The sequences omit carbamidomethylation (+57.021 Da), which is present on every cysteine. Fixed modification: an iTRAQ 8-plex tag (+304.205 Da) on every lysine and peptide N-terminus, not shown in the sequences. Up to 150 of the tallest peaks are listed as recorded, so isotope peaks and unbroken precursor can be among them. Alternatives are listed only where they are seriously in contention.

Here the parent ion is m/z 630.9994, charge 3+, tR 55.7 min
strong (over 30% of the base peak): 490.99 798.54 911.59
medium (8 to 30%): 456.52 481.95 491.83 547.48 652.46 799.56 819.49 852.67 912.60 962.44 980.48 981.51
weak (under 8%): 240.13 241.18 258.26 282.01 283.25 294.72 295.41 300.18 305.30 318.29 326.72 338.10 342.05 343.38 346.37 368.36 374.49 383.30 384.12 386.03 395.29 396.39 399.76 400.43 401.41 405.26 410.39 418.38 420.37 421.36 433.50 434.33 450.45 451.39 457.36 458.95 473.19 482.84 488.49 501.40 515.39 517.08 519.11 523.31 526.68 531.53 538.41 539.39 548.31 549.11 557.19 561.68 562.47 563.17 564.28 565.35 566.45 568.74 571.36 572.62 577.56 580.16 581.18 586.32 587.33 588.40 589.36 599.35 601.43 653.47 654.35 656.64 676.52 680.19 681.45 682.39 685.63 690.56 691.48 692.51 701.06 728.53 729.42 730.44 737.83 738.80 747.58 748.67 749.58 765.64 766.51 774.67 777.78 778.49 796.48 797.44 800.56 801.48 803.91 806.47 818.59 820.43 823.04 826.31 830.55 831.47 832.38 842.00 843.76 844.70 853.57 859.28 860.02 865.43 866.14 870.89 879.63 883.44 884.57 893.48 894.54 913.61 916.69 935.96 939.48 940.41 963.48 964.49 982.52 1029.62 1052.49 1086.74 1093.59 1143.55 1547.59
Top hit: DAPPLLPSDTGQGYR
Confidence: 99%
Modified residues: only the fixed ones
Formula: C76[13C]7H131N22[15N]O27
Precursor error: -1.4 ppm
Intensity explained: 57%
From protein: DNA methyltransferase 1-associated protein 1 (Dmap1, F7FQE3)
Protein positions: 67-81
Observed mass: 1889.976 Da
Interpreted peaks: y3 395.29; y3 iso1 396.39; b6^2+ 456.52; y9-H2O^2+ 481.95; y9^2+ 490.99; y10^2+ 547.48; y5 580.16; y5 iso1 581.18; b3 588.40; b3 iso1 589.36; y12^2+ 652.46; y6 681.45; y6 iso1 682.39; y13^2+ 701.06; y7 796.48; b5 798.54; b5 iso1 799.56; y8-H2O 865.43; y8 883.44; y8 iso1 884.57; b6 911.59; b6 iso1 912.60; y9-H2O 962.44; y9 980.48; y9 iso1 981.51

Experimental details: Organism of origin: Rattus rattus. The sample: material: INS-1E insulinoma cells; strain: INS-1E. Protease used: trypsin. Spectra from LTQ Orbitrap Velos, fragmentation method CID. Low-resolution MS/MS; allow 0.5 m/z on fragment masses.